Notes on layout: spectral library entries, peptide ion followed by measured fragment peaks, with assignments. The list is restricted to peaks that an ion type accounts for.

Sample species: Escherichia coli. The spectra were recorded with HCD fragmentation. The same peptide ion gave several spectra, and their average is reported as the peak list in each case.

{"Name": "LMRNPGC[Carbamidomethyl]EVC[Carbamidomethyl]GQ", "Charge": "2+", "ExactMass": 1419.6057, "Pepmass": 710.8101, "Mz": [101.071,130.050,133.043,147.076,187.071,204.098,346.117,347.101,364.128,401.232,515.274,906.342,958.419,1029.487,1057.485], "RelativeIntensity": [0.285,0.591,0.399,1.000,0.598,0.785,0.272,0.206,0.921,0.300,0.535,0.263,0.730,0.322,0.556], "label": ["immonium Q","y1-NH3","immonium C(cam)","y1","y2-NH3","y2","y3-H2O","y3-NH3","y3","b3","b4","y8","b8","a9","b9"]}
How sure: near certain